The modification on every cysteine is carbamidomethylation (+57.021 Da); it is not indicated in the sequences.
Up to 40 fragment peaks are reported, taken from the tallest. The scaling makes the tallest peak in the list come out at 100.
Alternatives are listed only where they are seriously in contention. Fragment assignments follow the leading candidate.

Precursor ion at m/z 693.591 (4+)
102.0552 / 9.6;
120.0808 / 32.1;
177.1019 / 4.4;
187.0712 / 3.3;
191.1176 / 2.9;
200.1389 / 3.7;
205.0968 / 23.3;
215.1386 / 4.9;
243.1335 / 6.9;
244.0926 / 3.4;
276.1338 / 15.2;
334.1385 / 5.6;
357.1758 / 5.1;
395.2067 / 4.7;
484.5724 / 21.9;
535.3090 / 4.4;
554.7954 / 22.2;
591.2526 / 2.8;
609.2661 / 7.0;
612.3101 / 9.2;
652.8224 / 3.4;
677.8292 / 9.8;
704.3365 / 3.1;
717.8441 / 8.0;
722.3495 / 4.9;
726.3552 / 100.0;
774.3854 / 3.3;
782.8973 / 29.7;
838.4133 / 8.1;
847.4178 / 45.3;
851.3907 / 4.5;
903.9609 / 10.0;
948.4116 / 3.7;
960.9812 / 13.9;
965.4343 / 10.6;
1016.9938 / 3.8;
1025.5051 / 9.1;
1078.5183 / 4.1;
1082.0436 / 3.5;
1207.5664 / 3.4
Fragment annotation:
| m/z | ion |
|---|---|
| 102.06 | immonium E |
| 120.08 | immonium F |
| 177.10 | a(2) |
| 187.07 | int. GE |
| 205.10 | b(2) |
| 215.14 | int. EI-CO |
| 243.13 | int. EI |
| 244.09 | int. EN |
| 276.13 | b(3) |
| 334.14 | int. FGE |
| 357.18 | int. IEN |
| 484.57 | y(12)+++ |
| 535.31 | y(4) |
| 554.80 | y(9)++ |
| 591.25 | b(6)-H2O |
| 609.27 | b(6) |
| 612.31 | y(10)++ |
| 677.83 | y(11)++ |
| 704.34 | b(7)-H2O |
| 717.84 | y(12)-NH3++ |
| 722.35 | b(7) |
| 726.36 | y(12)++ |
| 774.39 | y(13)-NH3++ |
| 782.90 | y(13)++ |
| 838.41 | y(14)-H2O++ |
| 847.42 | y(14)++ |
| 851.39 | b(8) |
| 903.96 | y(15)++ |
| 948.41 | b(9)-NH3 |
| 960.98 | y(16)++ |
| 965.43 | b(9) |
| 1016.99 | y(17)-NH3++ |
| 1025.51 | y(17)++ |
| 1078.52 | b(10) |
| 1082.04 | y(18)++ |
| 1207.57 | b(11) |
Best hit: FGAFGEIENIELPMDTKTNERRGF (99%)
Modifications: none
Elemental formula: C122H187N33O39S
Explained intensity: 97%
Cleavages seen: 13 of 23
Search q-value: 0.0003
Source protein: Heterogeneous nuclear ribonucleoprotein D-like (HNRNPDL, O14979)
Protein positions: 253-276
Protein's organism: Homo sapiens

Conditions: The origin of the sample is Homo sapiens. Experimental condition: material: prefrontal cortex, sarkosyl-insoluble filament extract; clinical group: FTLD-TDP type C; extract: sarkosyl-insoluble, chymotrypsin digest; fraction: 1. Digestion: chymotrypsin. The instrument in this experiment was Q Exactive Plus; ions were fragmented by HCD.